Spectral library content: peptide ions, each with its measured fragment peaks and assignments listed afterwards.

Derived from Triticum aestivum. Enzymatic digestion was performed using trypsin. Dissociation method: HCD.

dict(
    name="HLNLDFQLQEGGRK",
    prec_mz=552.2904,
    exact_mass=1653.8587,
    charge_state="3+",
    data=[(120.081, 100, "Imm-F"), (593.305, 59, "b5+"), (175.119, 52), (638.345, 49), (637.342, 48), (674.361, 39, "y6+"), (110.071, 39, "Imm-H"), (488.230, 36), (787.443, 31, "y7+"), (785.427, 30), (546.301, 28, "y5+"), (157.134, 26), (437.237, 26), (129.103, 26, "y1-H2O+"), (719.424, 26), (904.504, 26), (169.097, 24), (300.120, 21), (543.298, 21), (677.338, 21), (297.120, 19), (417.259, 19, "y4+"), (657.333, 19, "y6-NH3+"), (171.076, 18), (740.373, 18, "b6+"), (934.443, 18), (868.433, 18, "b7+"), (141.102, 17), (319.175, 17), (189.087, 17), (251.151, 17, "b2+"), (161.093, 16), (187.144, 15), (914.450, 15), (136.076, 15), (436.235, 14), (173.128, 14), (223.156, 14, "a2+"), (791.391, 14), (549.316, 14), (235.121, 13), (790.462, 13), (155.082, 13), (147.113, 13, "y1+"), (172.108, 12, "y3-NH3++"), (171.113, 12), (158.092, 12), (393.214, 12), (1005.470, 12), (487.222, 12), (920.442, 12), (784.411, 11), (215.139, 11), (856.449, 11), (821.331, 11), (478.281, 11, "b4+"), (185.129, 10), (228.134, 10), (889.455, 10), (540.285, 10), (693.276, 10), (318.128, 10), (915.470, 10), (182.093, 9), (242.150, 9), (143.118, 9), (130.087, 8, "y1-NH3+"), (116.071, 8), (339.173, 8), (757.398, 8), (271.150, 8, "int. GGR"), (201.087, 8), (659.346, 8), (173.092, 8), (289.162, 8), (154.098, 8), (201.124, 8), (329.174, 7, "y6-NH3++"), (270.649, 7), (249.124, 7), (365.193, 7, "b3+"), (716.355, 7), (975.527, 7), (200.104, 7), (225.771, 7), (935.428, 7), (662.396, 6), (320.175, 6), (328.678, 6, "y6-H2O++"), (185.165, 6), (529.241, 6), (403.230, 6), (199.072, 6), (418.207, 6), (272.173, 6), (712.380, 6, "a6+"), (200.139, 6), (902.415, 6), (183.077, 6), (165.103, 6)]
)
Probability: 0.99

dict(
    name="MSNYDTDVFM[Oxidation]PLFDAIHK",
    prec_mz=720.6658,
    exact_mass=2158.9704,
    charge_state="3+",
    data=[(120.081, 100, "Imm-F"), (136.076, 55, "Imm-Y"), (940.529, 42, "y8+"), (129.103, 35, "y1-H2O+"), (110.072, 34, "Imm-H"), (147.113, 30, "y1+"), (284.173, 25, "y2+"), (175.120, 23), (159.092, 18), (183.150, 18, "int. PL-CO"), (730.394, 14, "y6+"), (130.087, 13, "y1-NH3+"), (715.402, 12), (846.451, 11), (225.771, 11), (214.088, 11), (199.182, 10), (217.083, 9, "int. DT"), (544.276, 9, "y9++"), (191.086, 9, "a2+"), (211.146, 9, "int. PL"), (201.124, 9), (115.087, 9), (143.118, 8), (1084.477, 8), (266.161, 8, "y2-H2O+"), (468.294, 8, "y4+"), (229.119, 8), (926.356, 8, "b8+"), (333.124, 7, "b3+"), (155.082, 7), (171.114, 7), (186.126, 7), (202.083, 7, "int. SN"), (185.129, 7, "int. AI"), (235.145, 7), (213.088, 7), (250.120, 7), (219.080, 7, "b2+"), (531.294, 6), (120.092, 6), (794.424, 6), (847.465, 6), (173.129, 6), (130.066, 6), (143.082, 6), (974.436, 6), (146.064, 6), (129.067, 6), (942.509, 6), (657.361, 6, "int. PLFDAI"), (169.134, 6), (332.114, 6), (228.136, 6), (185.166, 5), (723.952, 5), (159.077, 5, "int. DA-CO"), (902.467, 5), (877.425, 5), (157.135, 5, "int. AI-CO"), (812.438, 5), (827.284, 5, "b7+"), (215.140, 5), (226.119, 5), (843.469, 5, "y7+"), (644.377, 5), (687.346, 5), (833.470, 5), (339.207, 5), (2134.256, 5), (896.464, 5), (939.445, 4), (199.109, 4), (650.343, 4), (786.348, 4), (144.082, 4), (173.095, 4), (1247.604, 4), (227.104, 4), (156.077, 4), (662.379, 4), (471.264, 4), (537.251, 4), (187.072, 4, "int. DA"), (2123.965, 4), (244.095, 4), (217.135, 4), (583.319, 4, "y5+"), (235.116, 4), (186.088, 4), (183.114, 4), (858.422, 4), (127.087, 4), (207.114, 4), (181.098, 3), (545.161, 3), (288.206, 3), (258.147, 3), (242.152, 3), (437.171, 3)]
)
Probability: 0.99

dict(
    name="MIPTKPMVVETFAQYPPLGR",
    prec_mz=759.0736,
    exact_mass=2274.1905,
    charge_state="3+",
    data=[(539.332, 100, "y5+"), (217.138, 86, "a2+"), (702.397, 47, "y6+"), (120.081, 41, "Imm-F"), (901.490, 32, "y8+"), (830.454, 29, "y7+"), (129.103, 28), (172.116, 23), (245.133, 21, "b2+"), (442.280, 21, "y4+"), (327.204, 19, "int. PTK"), (270.169, 19, "y5++"), (689.361, 17, "y12++"), (136.076, 14, "Imm-Y"), (175.119, 14, "y1+"), (203.085, 14), (522.305, 13, "y5-NH3+"), (302.154, 13), (1048.565, 12, "y9+"), (199.109, 12, "int. PT"), (654.367, 12, "int. PTKPMV"), (965.515, 11), (882.477, 11), (483.260, 11), (813.433, 10, "y7-NH3+"), (1705.896, 10), (1704.916, 10), (983.511, 9), (232.141, 9, "y2+"), (1149.607, 9, "y10+"), (753.431, 9), (884.463, 9, "y8-NH3+"), (981.452, 8), (200.103, 8, "int. AQ"), (1166.537, 7), (175.091, 7), (1049.555, 7), (328.166, 7), (171.113, 7, "int. LG"), (269.126, 7), (221.130, 7, "int. TF-CO"), (1278.648, 6, "y11+"), (479.299, 6), (802.442, 6), (1706.870, 6), (249.125, 6, "int. TF"), (110.072, 6), (1364.614, 6), (492.267, 6), (230.150, 5, "int. TK"), (473.284, 5), (219.112, 5, "int. FA"), (656.359, 5), (127.087, 5), (383.231, 5), (1201.627, 5), (1377.720, 5, "y12+"), (427.238, 5, "int. PMVV"), (229.099, 4, "int. PM"), (1329.682, 4), (684.375, 4), (415.240, 4), (1227.647, 4, "b11+"), (143.118, 4, "int. LG-CO"), (221.642, 4, "y4++"), (382.246, 4), (147.113, 4), (602.322, 4), (556.797, 4), (556.287, 4), (1016.534, 4), (1131.587, 4, "y10-H2O+"), (903.487, 4), (1209.633, 4, "b11-H2O+"), (704.389, 4), (441.742, 4), (183.150, 3), (832.445, 3), (1202.650, 3), (812.438, 3), (742.364, 3), (1130.585, 3), (866.448, 3), (657.335, 3), (456.266, 3, "int. KPMV"), (428.247, 3), (1112.576, 3), (225.789, 3), (682.820, 3), (885.455, 3), (817.377, 3), (212.142, 3, "int. TK-H2O"), (1003.517, 3), (328.211, 3), (639.321, 3), (246.132, 3), (347.174, 3, "int. FAQ"), (112.087, 3, "Imm-R-NH3"), (875.418, 3), (213.088, 3)]
)
Probability: 0.98